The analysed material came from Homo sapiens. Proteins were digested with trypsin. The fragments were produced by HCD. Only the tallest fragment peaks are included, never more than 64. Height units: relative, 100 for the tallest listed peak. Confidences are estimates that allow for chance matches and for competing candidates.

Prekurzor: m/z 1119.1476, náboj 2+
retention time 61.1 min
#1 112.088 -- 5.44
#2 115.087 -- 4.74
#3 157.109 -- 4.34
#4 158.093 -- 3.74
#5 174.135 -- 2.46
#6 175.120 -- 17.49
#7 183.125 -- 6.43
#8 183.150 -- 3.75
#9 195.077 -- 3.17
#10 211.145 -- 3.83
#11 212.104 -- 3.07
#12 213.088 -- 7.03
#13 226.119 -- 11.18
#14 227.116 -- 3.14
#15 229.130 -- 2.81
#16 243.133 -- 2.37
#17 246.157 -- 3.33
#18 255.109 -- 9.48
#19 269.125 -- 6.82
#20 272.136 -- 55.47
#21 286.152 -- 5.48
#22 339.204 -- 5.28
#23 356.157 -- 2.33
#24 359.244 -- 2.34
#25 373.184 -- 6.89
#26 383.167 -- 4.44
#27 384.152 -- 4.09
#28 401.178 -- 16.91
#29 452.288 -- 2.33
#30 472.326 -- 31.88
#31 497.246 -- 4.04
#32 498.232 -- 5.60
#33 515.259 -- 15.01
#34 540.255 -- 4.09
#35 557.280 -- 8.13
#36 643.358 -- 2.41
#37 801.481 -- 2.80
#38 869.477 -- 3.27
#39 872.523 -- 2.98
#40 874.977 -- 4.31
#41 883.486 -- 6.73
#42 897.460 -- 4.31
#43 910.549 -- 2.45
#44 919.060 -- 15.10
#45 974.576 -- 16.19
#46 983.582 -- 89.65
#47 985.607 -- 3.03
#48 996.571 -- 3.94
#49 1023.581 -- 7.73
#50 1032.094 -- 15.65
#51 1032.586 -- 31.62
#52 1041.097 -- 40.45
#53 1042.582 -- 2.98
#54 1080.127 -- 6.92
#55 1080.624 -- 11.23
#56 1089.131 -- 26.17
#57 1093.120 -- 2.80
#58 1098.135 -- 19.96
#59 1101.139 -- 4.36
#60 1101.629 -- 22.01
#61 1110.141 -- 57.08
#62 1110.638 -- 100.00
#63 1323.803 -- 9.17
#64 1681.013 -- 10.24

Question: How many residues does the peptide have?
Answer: 19 residues.

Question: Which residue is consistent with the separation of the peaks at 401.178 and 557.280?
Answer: A residue mass of 156.101, that of arginine (R), matches the observed gap of 156.102.

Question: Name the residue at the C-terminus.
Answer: Residue: arginine (R).

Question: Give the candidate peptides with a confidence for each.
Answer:
1. RDERPLFPQILASIELLAR, probability 99%

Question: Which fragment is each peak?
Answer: {"175.12": "y1", "246.16": "y2", "359.24": "y3", "472.33": "y4", "801.48": "y7", "872.52": "y8", "985.61": "y9", "1323.80": "y12", "1681.01": "y15", "919.06": "y16^2+", "983.58": "y17^2+", "1041.10": "y18^2+", "272.14": "b2", "401.18": "b3", "557.28": "b4", "883.49": "b15^2+", "996.57": "b17^2+", "1032.09": "b18^2+", "157.11": "y1-H2O", "158.09": "y1-NH3", "229.13": "y2-NH3", "910.55": "y16-NH3^2+", "974.58": "y17-H2O^2+", "1032.59": "y18-NH3^2+", "255.11": "b2-NH3", "383.17": "b3-H2O", "384.15": "b3-NH3", "540.26": "b4-NH3", "897.46": "b7-NH3", "874.98": "b15-NH3^2+", "1023.58": "b18-NH3^2+", "373.18": "a3", "1110.14": "p-H2O^2+", "1110.64": "p-NH3^2+", "183.15": "int PL-CO", "211.15": "int PL", "226.12": "int PQ", "243.13": "int IE", "286.15": "int ER", "339.20": "int PQI", "452.29": "int PQIL", "498.23": "int DERP", "112.09": "immonium R-NH3"}